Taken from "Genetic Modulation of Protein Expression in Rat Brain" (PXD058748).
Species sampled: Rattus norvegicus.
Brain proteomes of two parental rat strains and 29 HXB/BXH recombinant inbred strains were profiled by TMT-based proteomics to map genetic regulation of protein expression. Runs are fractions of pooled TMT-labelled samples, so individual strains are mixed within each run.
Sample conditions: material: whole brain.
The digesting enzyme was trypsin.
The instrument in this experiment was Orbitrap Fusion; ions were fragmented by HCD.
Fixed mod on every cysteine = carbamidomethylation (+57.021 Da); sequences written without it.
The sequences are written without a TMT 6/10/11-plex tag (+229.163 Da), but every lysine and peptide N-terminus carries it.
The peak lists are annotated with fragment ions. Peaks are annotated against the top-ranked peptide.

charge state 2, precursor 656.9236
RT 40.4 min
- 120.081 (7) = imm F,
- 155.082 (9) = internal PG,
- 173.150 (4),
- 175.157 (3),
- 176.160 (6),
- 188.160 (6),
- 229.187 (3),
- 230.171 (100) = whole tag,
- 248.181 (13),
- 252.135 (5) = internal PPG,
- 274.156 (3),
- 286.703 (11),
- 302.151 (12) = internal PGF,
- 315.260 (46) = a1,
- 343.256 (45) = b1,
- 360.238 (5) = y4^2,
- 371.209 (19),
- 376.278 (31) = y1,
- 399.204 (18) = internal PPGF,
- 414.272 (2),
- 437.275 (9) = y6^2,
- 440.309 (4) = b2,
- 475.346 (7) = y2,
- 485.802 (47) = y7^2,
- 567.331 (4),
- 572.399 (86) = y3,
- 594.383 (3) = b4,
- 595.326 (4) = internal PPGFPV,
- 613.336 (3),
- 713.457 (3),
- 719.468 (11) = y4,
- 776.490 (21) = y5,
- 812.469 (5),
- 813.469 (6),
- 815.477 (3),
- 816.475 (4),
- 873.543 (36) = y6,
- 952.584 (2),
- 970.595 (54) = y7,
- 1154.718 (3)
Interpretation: LPPGFPVK
Confidence: 0.99
Other candidates: none close
Modified residues: only the fixed ones
Elemental formula: C59[13C]8H107N11[15N]2O13
Error: +0.5 ppm
Matched intensity: 84%
Bonds covered: 7 of 7
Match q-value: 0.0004
Residues whose order the peaks leave open: none